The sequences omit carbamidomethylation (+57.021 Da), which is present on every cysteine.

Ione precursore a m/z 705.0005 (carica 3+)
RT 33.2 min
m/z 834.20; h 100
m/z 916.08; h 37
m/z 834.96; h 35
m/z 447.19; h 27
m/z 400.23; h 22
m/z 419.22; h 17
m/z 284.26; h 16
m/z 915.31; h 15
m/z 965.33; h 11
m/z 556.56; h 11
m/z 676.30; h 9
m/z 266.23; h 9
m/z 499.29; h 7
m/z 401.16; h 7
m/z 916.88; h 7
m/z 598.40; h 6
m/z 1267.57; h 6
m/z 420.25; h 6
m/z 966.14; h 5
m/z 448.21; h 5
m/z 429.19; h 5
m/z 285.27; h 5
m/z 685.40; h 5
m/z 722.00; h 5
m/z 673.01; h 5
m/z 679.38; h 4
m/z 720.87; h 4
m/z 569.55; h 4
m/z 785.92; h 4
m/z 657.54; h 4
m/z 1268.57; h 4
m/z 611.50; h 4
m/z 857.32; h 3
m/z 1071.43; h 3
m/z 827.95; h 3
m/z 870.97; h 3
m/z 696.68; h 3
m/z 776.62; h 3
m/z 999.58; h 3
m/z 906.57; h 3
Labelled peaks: 400.23: y(3) +PQR | 499.29: y(4) +V | 598.40: y(5) +V | 685.40: y(6) +S | 569.55: y(10)²⁺ | 720.87: y(13)²⁺ +SSE | 834.20: y(15)²⁺ +PE | 556.56: y(15)³⁺ | 915.31: y(16)²⁺ +Y | 965.33: y(17)²⁺ +V | 676.30: y(18)³⁺ +P | 284.26: b(3) +SPV | 447.19: b(4) +Y | 857.32: b(16)²⁺ | 266.23: b(3)-H2O | 429.19: b(4)-H2O | 419.22: a(4) | 401.16: y(3) iso1 | 448.21: b(4) iso1
Candidate sequences:
  SPVYPESSEGEEHSVVPQR (very high)
Modified residues: none
Chemical formula: C90H137N25O34
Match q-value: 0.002
From protein: Filaggrin family member 2 (Flg2, A0AAA9WWH7)
Neutral mass: 2111.980 Da

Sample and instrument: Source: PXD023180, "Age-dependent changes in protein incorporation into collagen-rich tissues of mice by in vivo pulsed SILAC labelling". Sampled organism(s): Mus musculus. Experimental condition: treatment: pulsed SILAC heavy lysine diet. Digestion: trypsin. Fragmentation by CID. Fragment tolerance: 0.5 m/z.